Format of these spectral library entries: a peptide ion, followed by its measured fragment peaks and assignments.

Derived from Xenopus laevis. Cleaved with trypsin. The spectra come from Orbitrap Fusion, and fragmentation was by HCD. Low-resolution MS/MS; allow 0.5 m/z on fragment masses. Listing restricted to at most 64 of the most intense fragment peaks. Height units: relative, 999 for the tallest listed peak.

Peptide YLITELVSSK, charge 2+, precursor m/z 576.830
129.11[227] (y1-H2O)
130.15[92]
136.04[782]
147.07[128] (y1)
185.22[91]
199.19[98]
200.17[106]
249.14[999] (a2)
250.16[108]
277.15[361] (b2)
278.15[133]
298.80[111]
321.18[276] (y3)
322.14[63]
344.08[159]
345.09[75]
355.12[437]
358.14[50]
420.21[114] (y4)
443.18[61]
457.12[103]
480.33[67]
485.22[57]
486.47[53]
523.34[66]
533.11[125]
534.07[101]
568.27[80]
621.50[42]
630.13[66]
662.34[121] (y6)
663.25[51] (y6 M+1)
675.34[42]
677.33[49]
720.47[49]
745.43[125] (y7-H2O)
746.58[48] (y7-H2O M+1)
763.37[446] (y7)
764.35[217] (y7 M+1)
796.67[45]
835.01[47]
858.41[82] (y8-H2O)
859.44[52]
862.56[59]
876.43[515] (y8)
877.49[372] (y8 M+1)
925.38[39]
946.80[27]
973.39[30]
989.47[73]
990.44[48]
999.36[31]
1000.30[28]
1012.51[34]
1024.60[22]
1037.70[41]
1038.52[34]
1092.35[34]
1100.64[20]
1112.52[15]
1130.81[20]
1136.17[10]
1163.58[11]
Confidence: 99%

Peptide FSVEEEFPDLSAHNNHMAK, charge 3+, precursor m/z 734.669
120.20[325] (F immonium)
129.08[256] (y1-H2O)
130.08[114]
159.05[215]
162.07[88]
187.08[114]
207.06[367] (a2)
217.10[236] (b2-H2O)
229.07[215]
235.11[359] (b2)
241.05[166]
259.06[229]
316.09[311] (b3-H2O)
326.19[93]
349.20[96] (y3)
360.13[90]
370.12[146]
388.09[165]
429.16[62]
445.30[108]
457.23[64]
463.08[69] (b4)
486.21[76] (y4)
516.27[70]
517.27[84]
535.49[88]
561.82[123] (y10^2)
567.26[81]
574.18[67] (b5-H2O)
619.31[100] (y11^2)
632.91[83]
634.03[89]
659.28[164]
667.95[999] (y12^2)
668.78[321]
714.19[122] (y6)
741.51[379] (y13^2)
742.23[159]
797.08[128] (y14-H2O^2)
805.96[153] (y14^2)
807.05[104]
851.37[202] (y7)
861.59[150] (y15-H2O^2)
870.69[190] (y15^2)
871.31[118]
922.37[144] (y8)
923.35[103] (y8 M+1)
926.28[265]
926.95[97]
935.13[218] (y16^2)
935.96[152]
1009.42[192] (y9)
1010.40[127] (y9 M+1)
1019.58[73]
1058.20[66]
1083.55[67]
1122.48[125] (y10)
1123.52[109] (y10 M+1)
1189.47[72]
1238.48[64]
1317.63[86]
1334.52[377] (y12)
1335.61[400]
1336.66[179]
Confidence: 99%

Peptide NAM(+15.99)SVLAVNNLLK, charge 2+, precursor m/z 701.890
129.12[262] (y1-H2O)
136.06[126]
147.05[187] (y1)
158.13[209] (a2)
185.23[111]
186.05[209] (b2)
217.12[143]
235.06[290]
244.17[143]
260.14[124] (y2)
269.18[133]
298.19[94]
316.04[194] (b3-NH3)
333.09[349] (b3)
334.16[257]
354.24[130]
371.13[102]
387.09[106]
400.21[154]
402.13[245] (b4-H2O)
420.13[157] (b4)
431.18[143]
484.14[125]
499.24[166]
500.21[109]
501.15[279] (b5-H2O)
502.13[97]
512.27[153]
568.21[78]
597.45[77]
601.34[346] (y5)
608.37[130]
625.28[105]
626.21[101]
632.08[96]
684.44[97]
739.39[73]
771.41[630] (y7)
772.41[297] (y7 M+1)
852.71[71]
863.45[73]
867.26[72]
884.46[999] (y8)
885.48[620] (y8 M+1)
895.66[83]
921.78[69]
952.15[60]
980.60[60]
983.54[178] (y9)
984.58[208]
996.35[62]
1018.94[54]
1037.83[64]
1052.83[68]
1070.62[508] (y10)
1071.56[340] (y10 M+1)
1072.32[61]
1106.55[44]
1153.49[127]
1154.69[65]
1210.62[41]
1217.55[66] (y11)
1218.73[86]
1320.74[43]
Confidence: 99%

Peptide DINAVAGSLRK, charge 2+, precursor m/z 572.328
129.18[629]
147.15[166] (y1)
173.17[163]
175.08[182]
185.17[597]
186.02[212]
201.11[945] (a2)
202.11[146]
213.17[302]
229.10[313] (b2)
240.13[133]
243.16[147]
314.20[110]
327.18[148]
339.21[194]
341.30[140]
343.09[521] (b3)
344.18[132]
414.18[595] (b4)
415.14[143] (b4 M+1)
426.25[139]
450.35[100]
458.19[256] (y9^2)
458.92[168]
503.26[255] (y4)
520.22[142]
560.34[536] (y5)
563.93[159]
604.30[184]
618.22[121]
631.31[999] (y6)
632.34[531] (y6 M+1)
673.05[114]
675.32[230]
712.22[84]
730.38[643] (y7)
731.38[502]
732.37[120]
786.50[103]
797.31[78]
801.45[285] (y8)
802.43[160] (y8 M+1)
803.29[311]
815.37[73]
830.47[115]
898.55[144]
914.40[142]
915.49[390] (y9)
916.50[198] (y9 M+1)
917.39[90]
931.45[176]
932.37[599]
1017.45[39]
1031.45[63]
1044.51[46]
1045.55[93]
1055.47[31]
1057.91[29]
1103.54[11]
1141.65[21]
Confidence: 99%

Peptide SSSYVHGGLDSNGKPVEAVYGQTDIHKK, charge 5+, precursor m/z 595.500
129.07[846] (y1-H2O)
130.12[253]
136.03[999] (Y immonium)
147.05[815] (y1)
171.13[258]
175.03[533] (b2)
201.09[168]
209.17[132]
237.18[143]
251.15[144]
266.17[153]
275.23[174] (y2)
326.16[247]
355.07[289]
356.07[224]
357.04[352]
371.32[139] (y6^2)
397.20[292]
412.24[144] (y3)
417.89[140]
463.70[146]
486.19[144]
496.25[141] (b15^3 or a5)
497.41[196]
531.31[822]
532.23[302]
577.20[282]
586.34[227]
608.87[142]
631.47[139] (b13^2)
644.14[139]
652.31[139]
681.52[143]
682.58[139]
713.72[207]
741.35[293] (y6)
762.56[196]
770.46[164]
793.01[573] (y14^2)
793.99[163]
806.45[221]
817.78[118]
842.28[121]
849.67[137]
850.43[129]
869.51[137] (y7)
909.51[106]
926.39[429] (y8)
927.42[221] (y8 M+1)
928.46[107]
943.66[135]
954.44[86]
1061.57[65]
1072.43[101] (b11-H2O)
1073.62[59] (b11-H2O M+1)
1089.57[330] (y9)
1090.53[225]
1091.47[104]
1104.46[58]
1174.61[78]
1188.63[52] (y10)
1191.54[51]
1199.58[51]
1261.72[51]
Confidence: 99%

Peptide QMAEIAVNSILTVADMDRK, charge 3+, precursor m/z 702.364
129.02[584] (y1-H2O)
136.07[652]
143.12[409]
171.17[373]
173.07[564]
184.07[440]
201.01[726]
214.08[318]
227.10[305]
251.15[254]
260.15[325] (b2)
283.12[265]
303.17[391] (y2)
314.21[941]
369.19[215]
371.44[260]
372.23[318]
386.19[207]
443.17[432]
455.35[406]
463.56[402]
464.93[347]
468.20[395] (y8^2)
486.29[354]
517.94[242]
520.42[241] (b10-H2O^2)
549.02[460] (y4)
552.15[236]
559.62[257]
575.25[277]
626.43[321]
654.38[565]
664.07[416] (y5)
682.15[475] (y12^2)
685.10[331]
687.20[376]
731.77[515] (y13^2)
735.31[726] (y6)
759.28[573]
767.56[448]
807.32[293]
823.58[349] (y15^2)
834.34[546] (y7)
835.31[320] (y7 M+1)
871.30[323]
889.06[268]
901.03[283]
926.51[512]
928.58[371]
935.41[999] (y8)
936.38[703] (y8 M+1)
937.27[282]
1019.77[227]
1033.25[281]
1048.40[865] (y9)
1049.44[966]
1050.47[251]
1051.34[240]
1152.77[135]
1189.12[242]
1224.83[137]
1248.61[151] (y11)
1362.70[191] (y12)
1363.61[231]
Confidence: 99%